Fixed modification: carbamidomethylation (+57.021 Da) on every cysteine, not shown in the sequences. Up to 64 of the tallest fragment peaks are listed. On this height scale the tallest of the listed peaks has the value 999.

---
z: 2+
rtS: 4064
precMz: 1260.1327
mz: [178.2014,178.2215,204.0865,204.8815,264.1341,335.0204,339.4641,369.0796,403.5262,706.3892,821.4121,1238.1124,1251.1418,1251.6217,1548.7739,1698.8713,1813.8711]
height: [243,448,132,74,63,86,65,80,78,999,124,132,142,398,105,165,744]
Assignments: y_6 at 706.3892 | y_7 +N(+0.98) at 821.4121 | y_14 at 1548.7739 | b_16 at 1813.8711 | precursor-H2O++ at 1251.1418 | precursor-NH3++ at 1251.6217
ID: AVCKPVRCPAPVSFEN(+0.98)GIYTPR
Reliability: 60%

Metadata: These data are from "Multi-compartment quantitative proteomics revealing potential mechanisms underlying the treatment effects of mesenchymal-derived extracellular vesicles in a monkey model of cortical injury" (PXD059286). This one is from Macaca mulatta. Sample conditions: material: depleted plasma; health: cortical injury of primary motor cortex; time: 14 days after injury (before second infusion). Proteolysis: trypsin. Fragmentation by HCD; spectra measured on Orbitrap Fusion Lumos.